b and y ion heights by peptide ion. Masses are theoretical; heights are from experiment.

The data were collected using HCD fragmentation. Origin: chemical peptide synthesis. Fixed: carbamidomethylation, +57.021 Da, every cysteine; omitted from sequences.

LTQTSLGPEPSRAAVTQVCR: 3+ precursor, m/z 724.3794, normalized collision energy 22
215.1390(968) "b2",
444.2453(968) "b4",
531.2773(645) "b5",
622.8300(1290) "y11++",
644.3614(1290) "b6",
663.3243(323) "y5",
687.3513(968) "y12++",
701.3828(645) "b7",
705.3728(645) "b14++",
735.8777(4839) "y13++",
754.9070(323) "b15++",
762.3927(323) "y6",
764.3884(10000) "y14++",
820.9305(3547) "y15++",
864.4465(2903) "y16++",
914.9703(3225) "y17++",
978.9996(1936) "y18++"

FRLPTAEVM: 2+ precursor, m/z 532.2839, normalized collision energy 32
150.0583(3101) "y1",
249.1267(1200) "y2",
304.1768(300) "b2",
408.2242(500) "b7++",
417.2609(300) "b3",
615.3613(600) "b5",
686.3984(1500) "b6",
815.4410(10000) "b7",
914.5094(1500) "b8"

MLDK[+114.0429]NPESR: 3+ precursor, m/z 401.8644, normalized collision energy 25
175.1190(1100) "y1",
244.6268(7798) "y4++",
245.1318(2600) "b2",
262.1510(2800) "y2",
301.6483(200) "y5++",
358.6734(300) "b5++",
360.1588(300) "b3",
391.1936(2000) "y3",
422.7172(600) "y6++",
471.7211(500) "b7++",
480.2307(1600) "y7++",
488.2463(10000) "y4",
536.7727(1600) "y8++",
602.2966(2200) "b4",
716.3396(600) "b5",
942.4349(100) "b7",
959.4541(100) "y7"

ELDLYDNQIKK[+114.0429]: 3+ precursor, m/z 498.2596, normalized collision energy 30
243.1339(3999) "b2",
261.1557(7402) "y1",
315.7003(900) "y4++",
358.1609(1600) "b3",
372.7218(1200) "y5++",
389.2507(10000) "y2",
430.2352(1600) "y6++",
502.3347(5801) "y3",
511.7669(5098) "y7++",
630.3933(3301) "y4",
634.3083(1400) "b5",
682.3644(2000) "y10++",
744.4363(5601) "y5",
859.4632(9199) "y6",
1022.5266(3799) "y7"